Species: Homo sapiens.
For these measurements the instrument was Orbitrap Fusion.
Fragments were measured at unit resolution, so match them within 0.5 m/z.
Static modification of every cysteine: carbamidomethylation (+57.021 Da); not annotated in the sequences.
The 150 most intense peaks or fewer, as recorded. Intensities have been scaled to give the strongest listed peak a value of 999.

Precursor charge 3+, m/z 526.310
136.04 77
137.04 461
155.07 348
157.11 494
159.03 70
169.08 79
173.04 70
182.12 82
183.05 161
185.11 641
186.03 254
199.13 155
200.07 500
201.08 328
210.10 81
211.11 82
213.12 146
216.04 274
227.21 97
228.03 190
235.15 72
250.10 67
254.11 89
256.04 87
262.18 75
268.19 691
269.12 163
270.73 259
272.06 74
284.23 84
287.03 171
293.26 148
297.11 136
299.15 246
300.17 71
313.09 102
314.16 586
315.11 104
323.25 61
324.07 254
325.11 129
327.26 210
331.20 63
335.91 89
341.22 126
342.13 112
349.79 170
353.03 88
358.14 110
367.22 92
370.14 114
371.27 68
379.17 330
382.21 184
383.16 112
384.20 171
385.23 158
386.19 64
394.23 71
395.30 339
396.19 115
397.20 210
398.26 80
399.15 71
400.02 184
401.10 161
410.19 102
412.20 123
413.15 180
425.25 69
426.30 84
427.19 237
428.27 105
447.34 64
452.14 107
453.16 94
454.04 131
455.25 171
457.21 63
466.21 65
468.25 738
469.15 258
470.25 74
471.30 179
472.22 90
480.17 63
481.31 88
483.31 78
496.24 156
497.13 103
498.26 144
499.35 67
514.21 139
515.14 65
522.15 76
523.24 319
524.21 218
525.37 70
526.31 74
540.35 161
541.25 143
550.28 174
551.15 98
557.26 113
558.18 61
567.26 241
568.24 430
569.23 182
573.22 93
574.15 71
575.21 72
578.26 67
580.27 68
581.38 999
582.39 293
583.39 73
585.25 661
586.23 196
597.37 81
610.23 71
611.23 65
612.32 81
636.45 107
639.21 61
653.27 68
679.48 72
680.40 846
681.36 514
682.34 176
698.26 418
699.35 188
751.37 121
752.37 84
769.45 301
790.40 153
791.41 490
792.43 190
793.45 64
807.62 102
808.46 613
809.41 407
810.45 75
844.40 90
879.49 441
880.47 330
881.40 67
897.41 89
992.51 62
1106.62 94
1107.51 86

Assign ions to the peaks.
155.07 → y1 +K[+8.0142]
268.19 → y2 +L
397.20 → y3 +E
468.25 → y4 +A
581.38 → y5 +L
680.40 → y6 +V
808.46 → y7 +Q
879.49 → y8 +A
992.51 → y9 +I
1106.62 → y10 +N
653.27 → y12 2+ +QA
185.11 → b2 +LA
272.06 → b3 +S
471.30 → b5 +QA
585.25 → b6 +N
698.26 → b7 +I
349.79 → b7 2+
769.45 → b8 +A
897.41 → b9 +Q
137.04 → y1-H2O
254.11 → b3-H2O
382.21 → b4-H2O
567.26 → b6-H2O
568.24 → b6-NH3
751.37 → b8-H2O
157.11 → a2
398.26 → y3 M+1
469.15 → y4 M+1
569.23 → b6-NH3 M+1
582.39 → y5 M+1
586.23 → b6 M+1
699.35 → b7 M+1
809.41 → y7 M+1

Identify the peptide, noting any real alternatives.
LASQANIAQVLAELK[+8.0142], probability 98%

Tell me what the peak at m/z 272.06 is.
The ion at m/z 272.06 is b3, corresponding to the first 3 residues (LAS), charge 1+.

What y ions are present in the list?
y1, y2, y3, y4, y5, y6, y7, y8, y9, y10 and y12.